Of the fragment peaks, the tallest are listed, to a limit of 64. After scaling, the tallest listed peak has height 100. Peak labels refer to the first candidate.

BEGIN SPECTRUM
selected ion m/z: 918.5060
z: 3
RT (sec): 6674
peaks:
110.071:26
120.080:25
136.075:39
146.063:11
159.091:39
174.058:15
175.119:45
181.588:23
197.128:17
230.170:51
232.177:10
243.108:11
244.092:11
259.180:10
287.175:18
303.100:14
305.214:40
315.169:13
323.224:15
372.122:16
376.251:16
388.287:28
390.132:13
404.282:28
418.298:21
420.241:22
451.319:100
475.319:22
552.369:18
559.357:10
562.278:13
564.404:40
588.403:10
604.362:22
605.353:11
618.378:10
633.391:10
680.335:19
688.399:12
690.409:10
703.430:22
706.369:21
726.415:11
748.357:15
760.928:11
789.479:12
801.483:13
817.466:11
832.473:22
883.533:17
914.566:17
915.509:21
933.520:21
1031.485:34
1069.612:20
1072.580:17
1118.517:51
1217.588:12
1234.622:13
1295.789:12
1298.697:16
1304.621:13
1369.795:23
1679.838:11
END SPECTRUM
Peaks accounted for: 175.12 y1; 305.21 tag ion; 159.09 imm. W; 110.07 imm. H; 1069.61 y9; 680.34 b10^2+; 883.53 y8; 789.48 b5; 1295.79 y11; 690.41 b4; 633.39 b3
Possible sequences: {"[TMTpro]-SLQGVHGDM[Oxidation]NVILWPIQSGILR": "moderate", "[TMTpro]-SLQGVH[Oxidation]GDMNVILWPIQSGILR": "very low"}
Positional isomers that this scan does not fully resolve.
Precursor neutral mass: 2752.496 Da

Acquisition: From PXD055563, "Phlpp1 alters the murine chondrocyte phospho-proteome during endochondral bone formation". Species: Mus musculus. Sample conditions: material: chondrocytes; extract: total protein (unenriched); fraction: 04. The sample was digested using trypsin. The mass spectrometer used for acquisition was Orbitrap Fusion Lumos.